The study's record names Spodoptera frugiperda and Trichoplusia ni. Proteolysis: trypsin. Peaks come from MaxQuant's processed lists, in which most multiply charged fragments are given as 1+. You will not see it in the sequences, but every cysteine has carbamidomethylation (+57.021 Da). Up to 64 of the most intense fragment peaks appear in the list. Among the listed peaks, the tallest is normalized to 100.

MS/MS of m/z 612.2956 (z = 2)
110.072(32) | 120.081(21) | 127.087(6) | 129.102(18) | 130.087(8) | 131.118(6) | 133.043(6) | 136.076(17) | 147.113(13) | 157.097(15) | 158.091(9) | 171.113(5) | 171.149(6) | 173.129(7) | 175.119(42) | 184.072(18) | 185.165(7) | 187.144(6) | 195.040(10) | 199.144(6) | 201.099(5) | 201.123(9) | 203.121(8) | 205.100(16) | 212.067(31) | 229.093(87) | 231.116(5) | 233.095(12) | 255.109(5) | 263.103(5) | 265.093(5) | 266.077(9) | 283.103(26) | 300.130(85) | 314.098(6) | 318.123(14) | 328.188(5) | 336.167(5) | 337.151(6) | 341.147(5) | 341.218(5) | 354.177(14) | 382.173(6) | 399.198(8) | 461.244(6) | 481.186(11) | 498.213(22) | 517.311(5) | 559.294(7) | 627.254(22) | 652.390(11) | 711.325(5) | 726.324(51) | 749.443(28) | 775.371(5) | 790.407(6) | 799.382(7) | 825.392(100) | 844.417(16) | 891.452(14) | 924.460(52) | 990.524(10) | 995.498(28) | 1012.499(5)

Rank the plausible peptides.
NNAVVVEYCR
Posterior probability: 99%
Other possibilities: none found

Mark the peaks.
133.043 is immonium C(cam), 136.076 is immonium Y, 158.091 is y(1)-NH3, 171.113 is internal-AV, 171.149 is internal-VV-CO, 175.119 is y(1), 199.144 is internal-VV, 201.099 is a(2), 212.067 is b(2)-NH3, 229.093 is b(2), 283.103 is b(3)-NH3, 300.130 is b(3), 318.123 is y(2)-NH3, 328.188 is internal-VVE, 382.173 is b(4)-NH3, 399.198 is b(4), 481.186 is y(3)-NH3, 498.213 is y(3), 627.254 is y(4), 726.324 is y(5), 825.392 is y(6), 924.460 is y(7), 995.498 is y(8)

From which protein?
ER membrane protein complex subunit 6 (LOC118270374, A0A9R0D6G4, Spodoptera frugiperda), residues 25 to 34 (not unique: other genes encoding it, 1).